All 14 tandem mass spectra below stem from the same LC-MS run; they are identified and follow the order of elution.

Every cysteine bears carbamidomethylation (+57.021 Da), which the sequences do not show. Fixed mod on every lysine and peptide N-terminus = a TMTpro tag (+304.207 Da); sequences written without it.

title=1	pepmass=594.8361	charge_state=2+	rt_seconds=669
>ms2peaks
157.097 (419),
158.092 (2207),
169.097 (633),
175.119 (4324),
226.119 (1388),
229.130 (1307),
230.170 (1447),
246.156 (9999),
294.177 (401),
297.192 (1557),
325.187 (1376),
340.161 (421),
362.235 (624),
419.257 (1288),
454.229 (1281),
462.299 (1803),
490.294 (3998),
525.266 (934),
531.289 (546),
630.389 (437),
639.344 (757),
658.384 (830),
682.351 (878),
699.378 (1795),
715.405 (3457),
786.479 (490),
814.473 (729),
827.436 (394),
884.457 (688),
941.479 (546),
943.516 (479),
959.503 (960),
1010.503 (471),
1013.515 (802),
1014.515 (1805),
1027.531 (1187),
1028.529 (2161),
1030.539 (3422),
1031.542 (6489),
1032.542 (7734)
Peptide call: GGAPAGVEAR (firm)
Calculated monoisotopic mass: 1187.6583 Da
Precursor mass error: -0.6 ppm
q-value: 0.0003
Protein: Mitochondrial carrier homolog 1 (Mtch1, B0BN30)
Residues the ladder does not order: P4-A5
Labelled peaks:
  175.119 y1 +R
  246.156 y2 +A
  531.289 y5 +GVE
  699.378 y7 +PA
  827.436 y9 +GA
  362.235 b1 +G
  419.257 b2 +G
  490.294 b3 +A
  658.384 b5 +PA
  715.405 b6 +G
  814.473 b7 +V
  943.516 b8 +E
  158.092 y1-NH3
  229.130 y2-NH3
  682.351 y7-NH3
  462.299 a3
  630.389 a5
  786.479 a7
  157.097 internal GV
  169.097 internal AP
  226.119 internal GAP
  325.187 internal PAGV
  454.229 internal PAGVE
  525.266 internal PAGVEA

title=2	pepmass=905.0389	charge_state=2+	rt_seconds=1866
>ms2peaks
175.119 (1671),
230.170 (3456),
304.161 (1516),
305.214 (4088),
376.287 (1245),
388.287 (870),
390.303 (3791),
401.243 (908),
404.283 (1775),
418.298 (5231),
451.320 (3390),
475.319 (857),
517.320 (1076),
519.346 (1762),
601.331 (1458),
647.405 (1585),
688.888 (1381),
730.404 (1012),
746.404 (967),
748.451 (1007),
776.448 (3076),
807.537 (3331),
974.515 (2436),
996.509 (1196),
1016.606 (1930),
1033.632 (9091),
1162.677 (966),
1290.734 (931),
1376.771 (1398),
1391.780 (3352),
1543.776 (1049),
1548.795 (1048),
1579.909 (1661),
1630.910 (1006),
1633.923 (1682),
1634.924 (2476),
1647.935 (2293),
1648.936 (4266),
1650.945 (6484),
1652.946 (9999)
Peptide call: LTQEPESIRK (firm)
Calculated monoisotopic mass: 1808.0653 Da
Precursor mass error: -1.1 ppm
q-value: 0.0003
Protein: Clathrin light chain B (Cltb, P08082)
Residues the ladder does not order: P5-E6, S7-R9
Labelled peaks:
  451.320 y1 +K
  807.537 y4 +SIR
  1033.632 y6 +PE
  517.320 y6(2+)
  1162.677 y7 +E
  1290.734 y8 +Q
  1391.780 y9 +T
  418.298 b1 +L
  519.346 b2 +T
  647.405 b3 +Q
  776.448 b4 +E
  1016.606 y6-NH3
  390.303 a1
  748.451 a4
  305.214 tag ion

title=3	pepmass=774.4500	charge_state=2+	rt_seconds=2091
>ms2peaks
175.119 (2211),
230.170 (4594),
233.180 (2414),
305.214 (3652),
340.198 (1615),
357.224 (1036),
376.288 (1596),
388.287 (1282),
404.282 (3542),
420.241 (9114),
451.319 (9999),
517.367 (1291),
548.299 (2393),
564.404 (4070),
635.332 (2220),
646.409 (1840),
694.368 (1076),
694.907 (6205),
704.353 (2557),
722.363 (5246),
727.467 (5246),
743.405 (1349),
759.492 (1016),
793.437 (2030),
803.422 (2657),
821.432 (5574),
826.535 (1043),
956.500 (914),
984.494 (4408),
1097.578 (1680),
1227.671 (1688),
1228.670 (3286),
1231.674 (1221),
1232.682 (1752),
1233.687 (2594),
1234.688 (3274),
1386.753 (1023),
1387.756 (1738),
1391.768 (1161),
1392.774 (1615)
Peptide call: DQSSVYLK (firm)
Calculated monoisotopic mass: 1546.8852 Da
Precursor mass error: +0.2 ppm
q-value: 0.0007
Protein: Huntingtin (Htt, P51111)
Residues the ladder does not order: none
Labelled peaks:
  451.319 y1 +K
  564.404 y2 +L
  727.467 y3 +Y
  826.535 y4 +V
  420.241 b1 +D
  548.299 b2 +Q
  635.332 b3 +S
  722.363 b4 +S
  821.432 b5 +V
  984.494 b6 +Y
  1097.578 b7 +L
  704.353 b4-H2O
  803.422 b5-H2O
  694.368 a4
  793.437 a5
  956.500 a6
  305.214 tag ion

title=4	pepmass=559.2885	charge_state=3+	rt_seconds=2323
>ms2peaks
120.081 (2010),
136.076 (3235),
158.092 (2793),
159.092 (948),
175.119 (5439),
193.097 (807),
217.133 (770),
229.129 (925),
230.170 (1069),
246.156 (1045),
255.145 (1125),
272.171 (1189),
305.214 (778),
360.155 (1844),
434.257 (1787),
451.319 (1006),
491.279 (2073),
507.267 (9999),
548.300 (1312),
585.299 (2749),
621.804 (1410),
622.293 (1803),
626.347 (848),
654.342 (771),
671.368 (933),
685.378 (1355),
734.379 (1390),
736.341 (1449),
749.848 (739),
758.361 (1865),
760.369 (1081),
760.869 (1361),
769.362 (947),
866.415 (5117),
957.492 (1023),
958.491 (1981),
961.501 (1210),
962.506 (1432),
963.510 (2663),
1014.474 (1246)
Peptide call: EGYRPFDFNAR (firm)
Calculated monoisotopic mass: 1674.8439 Da
Precursor mass error: -0.1 ppm
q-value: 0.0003
Protein: L-2-hydroxyglutarate dehydrogenase, mitochondrial (L2hgdh, D3ZVS2)
Residues the ladder does not order: F8-N9
Labelled peaks:
  175.119 y1 +R
  246.156 y2 +A
  507.267 y4 +FN
  622.293 y5 +D
  769.362 y6 +F
  866.415 y7 +P
  621.804 y10(2+) +GYR
  434.257 b1 +E
  491.279 b2 +G
  654.342 b3 +Y
  585.299 b7(2+)
  158.092 y1-NH3
  229.129 y2-NH3
  626.347 a3
  360.155 internal PFD
  120.081 Imm-F
  136.076 Imm-Y
  305.214 tag ion

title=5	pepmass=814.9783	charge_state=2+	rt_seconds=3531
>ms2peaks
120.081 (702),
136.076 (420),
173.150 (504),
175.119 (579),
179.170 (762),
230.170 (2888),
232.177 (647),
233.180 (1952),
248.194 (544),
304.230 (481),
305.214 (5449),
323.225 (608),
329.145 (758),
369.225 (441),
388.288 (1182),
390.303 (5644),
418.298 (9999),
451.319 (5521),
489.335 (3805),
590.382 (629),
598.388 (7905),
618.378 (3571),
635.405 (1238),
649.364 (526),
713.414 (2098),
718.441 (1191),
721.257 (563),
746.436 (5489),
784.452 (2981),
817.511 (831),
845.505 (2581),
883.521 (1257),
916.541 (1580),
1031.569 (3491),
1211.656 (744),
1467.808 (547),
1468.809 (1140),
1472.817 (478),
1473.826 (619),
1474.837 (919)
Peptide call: IAEQVADFK (firm)
Calculated monoisotopic mass: 1627.9431 Da
Precursor mass error: -0.6 ppm
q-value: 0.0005
Protein: Catenin alpha 3 (Ctnna3, A0A0G2JX81)
Residues the ladder does not order: none
Labelled peaks:
  451.319 y1 +K
  598.388 y2 +F
  713.414 y3 +D
  784.452 y4 +A
  883.521 y5 +V
  1211.656 y8 +AEQ
  418.298 b1 +I
  489.335 b2 +A
  618.378 b3 +E
  746.436 b4 +Q
  845.505 b5 +V
  916.541 b6 +A
  1031.569 b7 +D
  390.303 a1
  590.382 a3
  718.441 a4
  817.511 a5
  329.145 internal AEQ
  120.081 Imm-F
  305.214 tag ion

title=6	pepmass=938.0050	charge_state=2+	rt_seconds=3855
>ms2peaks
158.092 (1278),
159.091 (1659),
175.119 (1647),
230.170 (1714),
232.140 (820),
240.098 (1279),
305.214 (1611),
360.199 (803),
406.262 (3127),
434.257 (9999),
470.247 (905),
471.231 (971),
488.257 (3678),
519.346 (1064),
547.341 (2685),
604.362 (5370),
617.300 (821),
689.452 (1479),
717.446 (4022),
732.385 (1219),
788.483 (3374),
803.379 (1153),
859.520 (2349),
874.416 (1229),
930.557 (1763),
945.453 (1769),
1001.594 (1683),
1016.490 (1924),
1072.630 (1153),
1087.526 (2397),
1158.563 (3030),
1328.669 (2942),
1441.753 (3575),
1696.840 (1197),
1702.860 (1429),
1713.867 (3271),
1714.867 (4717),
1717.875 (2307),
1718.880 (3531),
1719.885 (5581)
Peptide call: ELGLAAAAAWEQQGR (firm)
Calculated monoisotopic mass: 1873.9971 Da
Precursor mass error: -0.9 ppm
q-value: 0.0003
Residues the ladder does not order: none
Labelled peaks:
  175.119 y1 +R
  232.140 y2 +G
  360.199 y3 +Q
  488.257 y4 +Q
  617.300 y5 +E
  803.379 y6 +W
  874.416 y7 +A
  945.453 y8 +A
  1016.490 y9 +A
  1087.526 y10 +A
  1158.563 y11 +A
  1328.669 y13 +GL
  1441.753 y14 +L
  434.257 b1 +E
  547.341 b2 +L
  604.362 b3 +G
  717.446 b4 +L
  788.483 b5 +A
  859.520 b6 +A
  930.557 b7 +A
  1001.594 b8 +A
  1072.630 b9 +A
  158.092 y1-NH3
  470.247 y4-H2O
  471.231 y4-NH3
  406.262 a1
  519.346 a2
  689.452 a4
  159.091 Imm-W
  305.214 tag ion

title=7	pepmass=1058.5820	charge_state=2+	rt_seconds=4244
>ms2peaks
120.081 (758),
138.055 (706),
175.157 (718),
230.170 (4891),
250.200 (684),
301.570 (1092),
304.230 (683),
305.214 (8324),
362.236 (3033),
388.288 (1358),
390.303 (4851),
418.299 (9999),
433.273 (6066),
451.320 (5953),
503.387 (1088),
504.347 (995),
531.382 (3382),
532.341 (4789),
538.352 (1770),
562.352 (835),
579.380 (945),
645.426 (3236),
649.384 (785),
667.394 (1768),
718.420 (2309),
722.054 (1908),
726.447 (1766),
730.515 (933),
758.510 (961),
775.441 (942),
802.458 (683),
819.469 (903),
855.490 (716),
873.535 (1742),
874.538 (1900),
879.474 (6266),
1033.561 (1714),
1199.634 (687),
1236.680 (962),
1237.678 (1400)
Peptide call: GAVWTVDEVEFQK (firm)
Calculated monoisotopic mass: 2115.1498 Da
Precursor mass error: -0.1 ppm
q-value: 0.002
Protein: Forkhead box protein P1 (Foxp1, Q498D1)
Residues the ladder does not order: V6-D7, E8-V9
Labelled peaks:
  451.320 y1 +K
  579.380 y2 +Q
  726.447 y3 +F
  855.490 y4 +E
  362.236 b1 +G
  433.273 b2 +A
  532.341 b3 +V
  718.420 b4 +W
  819.469 b5 +T
  1033.561 b7 +VD
  562.352 y2-NH3
  504.347 a3
  120.081 Imm-F
  305.214 tag ion

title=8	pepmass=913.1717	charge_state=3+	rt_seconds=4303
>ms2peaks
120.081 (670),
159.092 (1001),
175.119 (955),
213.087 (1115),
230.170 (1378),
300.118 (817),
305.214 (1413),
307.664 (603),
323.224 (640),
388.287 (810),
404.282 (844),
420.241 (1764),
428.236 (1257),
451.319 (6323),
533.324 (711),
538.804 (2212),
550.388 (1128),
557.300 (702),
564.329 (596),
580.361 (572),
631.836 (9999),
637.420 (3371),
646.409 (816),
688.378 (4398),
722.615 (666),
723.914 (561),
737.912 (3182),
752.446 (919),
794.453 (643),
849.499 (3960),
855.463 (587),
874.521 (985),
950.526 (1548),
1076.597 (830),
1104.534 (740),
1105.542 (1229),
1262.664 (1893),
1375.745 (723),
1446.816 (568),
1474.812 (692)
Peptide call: GRISVGSDADLVIWDPDSVK (firm)
Calculated monoisotopic mass: 2736.4943 Da
Precursor mass error: -0.4 ppm
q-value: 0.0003
Protein: Dihydropyrimidinase-related protein 2 (Dpysl2, P47942)
Residues the ladder does not order: G1-D8, A9-D10, W14-D15
Labelled peaks:
  451.319 y1 +K
  550.388 y2 +V
  637.420 y3 +S
  752.446 y4 +D
  849.499 y5 +P
  1076.597 b8
  538.804 b8(2+)
  1262.664 b10 +AD
  631.836 b10(2+)
  1375.745 b11 +L
  688.378 b11(2+)
  1474.812 b12 +V
  737.912 b12(2+)
  794.453 b13(2+) +I
  1446.816 a12
  213.087 internal DP
  300.118 internal PDS
  159.092 Imm-W
  305.214 tag ion

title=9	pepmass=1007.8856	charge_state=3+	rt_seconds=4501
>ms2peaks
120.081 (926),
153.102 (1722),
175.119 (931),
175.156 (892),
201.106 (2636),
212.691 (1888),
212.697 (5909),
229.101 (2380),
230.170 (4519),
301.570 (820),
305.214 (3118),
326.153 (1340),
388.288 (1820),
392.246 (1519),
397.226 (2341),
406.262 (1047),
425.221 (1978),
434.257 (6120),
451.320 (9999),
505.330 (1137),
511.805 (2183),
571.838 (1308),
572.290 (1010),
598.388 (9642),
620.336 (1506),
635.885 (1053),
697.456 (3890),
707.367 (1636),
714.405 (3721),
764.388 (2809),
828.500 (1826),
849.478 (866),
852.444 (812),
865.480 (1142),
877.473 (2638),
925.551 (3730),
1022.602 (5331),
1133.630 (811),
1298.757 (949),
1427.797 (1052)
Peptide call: EKFEGVELNTDEPPMVFK (firm)
Calculated monoisotopic mass: 3020.6350 Da
Precursor mass error: -0.0 ppm
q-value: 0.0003
Protein: Ubiquitin carboxyl-terminal hydrolase (Usp14, Q5U2N2)
Residues the ladder does not order: K2-E4, G5-V6, L8-E12
Labelled peaks:
  451.320 y1 +K
  598.388 y2 +F
  697.456 y3 +V
  828.500 y4 +M
  925.551 y5 +P
  1022.602 y6 +P
  511.805 y6(2+)
  434.257 b1 +E
  571.838 b4(2+) +KFE
  1298.757 b6 +GV
  1427.797 b7 +E
  714.405 b7(2+)
  1133.630 y7-H2O
  406.262 a1
  201.106 internal PM-CO
  229.101 internal PM
  326.153 internal PPM
  425.221 internal PPMV
  572.290 internal PPMVF
  120.081 Imm-F
  305.214 tag ion

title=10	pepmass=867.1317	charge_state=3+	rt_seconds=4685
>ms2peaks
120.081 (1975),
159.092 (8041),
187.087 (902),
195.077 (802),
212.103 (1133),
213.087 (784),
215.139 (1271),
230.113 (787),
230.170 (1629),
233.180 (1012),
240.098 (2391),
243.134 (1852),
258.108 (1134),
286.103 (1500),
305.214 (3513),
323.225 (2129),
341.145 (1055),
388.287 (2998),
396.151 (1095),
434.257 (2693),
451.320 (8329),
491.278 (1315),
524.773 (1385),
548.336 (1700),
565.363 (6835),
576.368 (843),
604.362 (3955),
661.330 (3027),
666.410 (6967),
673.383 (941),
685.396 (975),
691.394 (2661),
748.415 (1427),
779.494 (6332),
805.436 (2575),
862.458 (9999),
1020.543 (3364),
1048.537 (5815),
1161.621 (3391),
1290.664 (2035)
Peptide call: EGLSGGGWLEQTDSVLTNK (firm)
Calculated monoisotopic mass: 2598.3786 Da
Precursor mass error: -2.1 ppm
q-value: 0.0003
Residues the ladder does not order: Q11-V15
Labelled peaks:
  451.320 y1 +K
  565.363 y2 +N
  666.410 y3 +T
  779.494 y4 +L
  434.257 b1 +E
  491.278 b2 +G
  604.362 b3 +L
  691.394 b4 +S
  748.415 b5 +G
  805.436 b6 +G
  862.458 b7 +G
  1048.537 b8 +W
  1161.621 b9 +L
  1290.664 b10 +E
  548.336 y2-NH3
  673.383 b4-H2O
  576.368 a3
  1020.543 a8
  212.103 internal QT-H2O
  215.139 internal LT
  230.113 internal QT
  240.098 internal EQ-H2O
  243.134 internal LE
  258.108 internal EQ
  159.092 Imm-W
  305.214 tag ion

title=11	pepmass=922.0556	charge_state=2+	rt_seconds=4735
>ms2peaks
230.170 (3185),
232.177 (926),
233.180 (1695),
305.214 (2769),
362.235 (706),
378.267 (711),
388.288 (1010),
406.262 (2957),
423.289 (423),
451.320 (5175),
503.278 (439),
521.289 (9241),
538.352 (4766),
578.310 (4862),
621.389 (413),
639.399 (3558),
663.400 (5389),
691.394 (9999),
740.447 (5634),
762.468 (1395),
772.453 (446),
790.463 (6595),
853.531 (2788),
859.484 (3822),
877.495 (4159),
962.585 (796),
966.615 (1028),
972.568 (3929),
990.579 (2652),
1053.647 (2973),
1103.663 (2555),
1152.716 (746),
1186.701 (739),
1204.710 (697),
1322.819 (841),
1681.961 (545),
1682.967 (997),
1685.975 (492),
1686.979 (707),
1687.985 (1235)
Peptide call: TDGLVSLLTTSK (firm)
Calculated monoisotopic mass: 1842.0959 Da
Precursor mass error: +0.4 ppm
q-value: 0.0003
Protein: Galactokinase (Galk1, A0A8I6ARU6)
Residues the ladder does not order: none
Labelled peaks:
  451.320 y1 +K
  538.352 y2 +S
  639.399 y3 +T
  740.447 y4 +T
  853.531 y5 +L
  966.615 y6 +L
  1053.647 y7 +S
  1152.716 y8 +V
  1322.819 y10 +GL
  406.262 b1 +T
  521.289 b2 +D
  578.310 b3 +G
  691.394 b4 +L
  790.463 b5 +V
  877.495 b6 +S
  990.579 b7 +L
  1103.663 b8 +L
  1204.710 b9 +T
  621.389 y3-H2O
  503.278 b2-H2O
  772.453 b5-H2O
  859.484 b6-H2O
  972.568 b7-H2O
  1186.701 b9-H2O
  378.267 a1
  663.400 a4
  762.468 a5
  962.585 a7
  305.214 tag ion

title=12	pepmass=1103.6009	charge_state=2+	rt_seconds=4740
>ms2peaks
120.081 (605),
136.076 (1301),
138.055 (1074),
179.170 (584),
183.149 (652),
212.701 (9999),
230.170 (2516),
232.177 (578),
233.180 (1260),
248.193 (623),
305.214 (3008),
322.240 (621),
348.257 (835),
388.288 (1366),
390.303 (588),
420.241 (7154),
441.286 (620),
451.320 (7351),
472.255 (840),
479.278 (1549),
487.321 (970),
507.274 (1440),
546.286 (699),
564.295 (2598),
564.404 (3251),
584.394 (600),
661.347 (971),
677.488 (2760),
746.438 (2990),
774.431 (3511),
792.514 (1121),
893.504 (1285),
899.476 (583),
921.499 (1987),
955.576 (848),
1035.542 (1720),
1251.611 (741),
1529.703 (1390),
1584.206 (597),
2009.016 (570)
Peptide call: DSGPLFNTDYDILK (firm)
Calculated monoisotopic mass: 2205.1814 Da
Precursor mass error: +2.6 ppm
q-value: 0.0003
Protein: DNA polymerase delta subunit 3 (Pold3, A0A8I6G366)
Residues the ladder does not order: T8-D9
Labelled peaks:
  451.320 y1 +K
  564.404 y2 +L
  677.488 y3 +I
  792.514 y4 +D
  955.576 y5 +Y
  420.241 b1 +D
  507.274 b2 +S
  564.295 b3 +G
  661.347 b4 +P
  774.431 b5 +L
  921.499 b6 +F
  1035.542 b7 +N
  1251.611 b9 +TD
  1529.703 b11 +YD
  546.286 b3-H2O
  479.278 a2
  746.438 a5
  893.504 a6
  472.255 internal PLFN
  120.081 Imm-F
  136.076 Imm-Y
  305.214 tag ion

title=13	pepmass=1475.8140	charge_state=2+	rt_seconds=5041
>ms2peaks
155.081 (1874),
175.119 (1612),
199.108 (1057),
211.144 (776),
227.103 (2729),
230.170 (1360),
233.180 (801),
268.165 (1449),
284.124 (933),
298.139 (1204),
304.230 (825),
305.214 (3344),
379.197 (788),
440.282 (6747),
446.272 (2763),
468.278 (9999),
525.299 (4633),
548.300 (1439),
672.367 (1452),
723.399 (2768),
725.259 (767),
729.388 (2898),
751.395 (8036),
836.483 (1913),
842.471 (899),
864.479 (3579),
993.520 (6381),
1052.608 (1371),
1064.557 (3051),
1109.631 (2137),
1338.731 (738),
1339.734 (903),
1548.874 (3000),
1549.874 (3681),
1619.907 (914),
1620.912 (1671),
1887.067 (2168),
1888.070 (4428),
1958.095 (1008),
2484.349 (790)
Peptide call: YGPEIEAPGLAPLTQGPLLGPEAVTR (firm)
Calculated monoisotopic mass: 2949.6136 Da
Precursor mass error: -0.1 ppm
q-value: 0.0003
Protein: Extracellular leucine-rich repeat and fibronectin type III domain containing 1 (Elfn1, D3ZZ44)
Residues the ladder does not order: P3-E4, P8-L10, P12-L13, T14-Q15, P17-L18, P21-E22, A23-T25
Labelled peaks:
  175.119 y1 +R
  446.272 y4 +AVT
  672.367 y6 +PE
  729.388 y7 +G
  842.471 y8 +L
  1052.608 y10 +PL
  1109.631 y11 +G
  1338.731 y13 +TQ
  1548.874 y15 +PL
  1619.907 y16 +A
  1887.067 y19 +PGL
  1958.095 y20 +A
  468.278 b1 +Y
  525.299 b2 +G
  751.395 b4 +PE
  864.479 b5 +I
  993.520 b6 +E
  1064.557 b7 +A
  440.282 a1
  723.399 a4
  836.483 a5
  155.081 internal GP
  199.108 internal PE-CO
  211.144 internal PL
  227.103 internal PE
  268.165 internal PGL
  284.124 internal GPE
  298.139 internal EAP
  305.214 tag ion
  1339.734 y13 M+1
  1549.874 y15 M+1
  1620.912 y16 M+1
  1888.070 y19 M+1

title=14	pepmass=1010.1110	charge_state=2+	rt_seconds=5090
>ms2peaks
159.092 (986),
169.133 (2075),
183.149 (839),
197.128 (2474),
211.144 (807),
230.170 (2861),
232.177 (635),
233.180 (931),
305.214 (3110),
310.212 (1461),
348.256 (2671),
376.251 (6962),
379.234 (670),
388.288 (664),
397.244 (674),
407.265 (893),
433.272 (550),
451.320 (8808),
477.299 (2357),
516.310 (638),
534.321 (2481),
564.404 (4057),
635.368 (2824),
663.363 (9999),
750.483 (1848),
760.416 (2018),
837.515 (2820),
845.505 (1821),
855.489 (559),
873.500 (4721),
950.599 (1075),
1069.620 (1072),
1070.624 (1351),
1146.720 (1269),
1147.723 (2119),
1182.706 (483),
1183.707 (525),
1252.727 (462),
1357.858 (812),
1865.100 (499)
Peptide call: ATGEPLPVISWLK (firm)
Calculated monoisotopic mass: 2018.2061 Da
Precursor mass error: +0.6 ppm
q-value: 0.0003
Protein: Roundabout guidance receptor 2 (Robo2, A0ABK0LCL0)
Residues the ladder does not order: P7-V8
Labelled peaks:
  451.320 y1 +K
  564.404 y2 +L
  750.483 y3 +W
  837.515 y4 +S
  950.599 y5 +I
  1146.720 y7 +PV
  376.251 b1 +A
  477.299 b2 +T
  534.321 b3 +G
  663.363 b4 +E
  760.416 b5 +P
  873.500 b6 +L
  1069.620 b8 +PV
  1182.706 b9 +I
  516.310 b3-H2O
  855.489 b6-H2O
  348.256 a1
  635.368 a4
  845.505 a6
  169.133 internal PV-CO
  183.149 internal PL-CO
  197.128 internal PV
  211.144 internal PL
  310.212 internal LPV
  397.244 internal PVIS
  407.265 internal PLPV
  159.092 Imm-W
  305.214 tag ion
  1070.624 b8 M+1
  1183.707 b9 M+1

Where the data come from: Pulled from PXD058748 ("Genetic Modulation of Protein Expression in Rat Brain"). Sample: Rattus norvegicus. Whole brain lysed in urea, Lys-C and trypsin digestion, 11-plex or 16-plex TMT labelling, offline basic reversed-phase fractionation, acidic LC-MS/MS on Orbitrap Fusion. The sample: material: whole brain. Digestion protease: trypsin. Spectra were recorded on Orbitrap Fusion using HCD fragmentation.